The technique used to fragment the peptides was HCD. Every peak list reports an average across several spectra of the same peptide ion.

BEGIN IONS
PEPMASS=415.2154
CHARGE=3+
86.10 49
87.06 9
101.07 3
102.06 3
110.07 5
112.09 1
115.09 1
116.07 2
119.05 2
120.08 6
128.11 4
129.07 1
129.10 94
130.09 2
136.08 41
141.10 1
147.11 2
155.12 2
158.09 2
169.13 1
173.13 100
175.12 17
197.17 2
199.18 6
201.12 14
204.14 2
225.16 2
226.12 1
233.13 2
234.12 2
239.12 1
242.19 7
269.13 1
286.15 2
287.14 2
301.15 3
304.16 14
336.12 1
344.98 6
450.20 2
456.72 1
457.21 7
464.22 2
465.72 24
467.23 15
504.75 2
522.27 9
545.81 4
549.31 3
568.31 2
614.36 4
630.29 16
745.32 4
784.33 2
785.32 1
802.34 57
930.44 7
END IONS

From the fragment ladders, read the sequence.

With a charge of 3+, the precursor at m/z 415.2154 amounts to 1242.624 Da as a neutral molecule.

In the y series, reading runs from the C-terminus and begins at water plus a proton (19.018):
y1 175.12: +156.10 = R
y2 304.16: +129.04 = E
y3 467.23: +163.07 = Y
y4 630.29: +163.06 = Y
y5 745.32: +115.03 = D
y6 802.34: +57.02 = G
y7 930.44: +128.10 = K
Whole peptide (MH+) minus the last y ion: 313.19 = residues not identified by this step

From the N-terminus, the b series, with one proton (1.007) as its origin:
b2 201.12: +200.11 = a gap consistent with L/I + S, or T + V
b? 614.36: +413.24 = residues not identified by this step

Across the two ladders, b 201.12 to the complement of y 930.44: 113.08 = L/I

From these steps alone: [200.11]LKGDYYER. L stands for leucine or isoleucine, which have the same mass.

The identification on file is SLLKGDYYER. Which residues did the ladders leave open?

The gap of 200.11 is SL, calculated 200.116.
Calculated mass 1242.624 Da; observed 1242.624 Da.

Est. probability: 99%
Fragment annotation: immonium L/I (86.10), immonium E (102.06), immonium R-NH3 (112.09), immonium Y (136.08), y1-NH3 (158.09), a2 (173.13), y1 (175.12), b2 (201.12), y3²⁺ (234.12), internal LK (242.19), y2-H2O (286.15), y2-NH3 (287.14), internal KGD (301.15), y2 (304.16), internal GDY (336.12), y3-NH3 (450.20), y7-H2O²⁺ (456.72), y7-NH3²⁺ (457.21), internal KGDY (464.22), y7²⁺ (465.72), y3 (467.23), y8²⁺ (522.27), b6 (614.36), y4 (630.29), y5 (745.32), y6-H2O (784.33), y6-H2O 13C (785.32), y6 (802.34), y7 (930.44)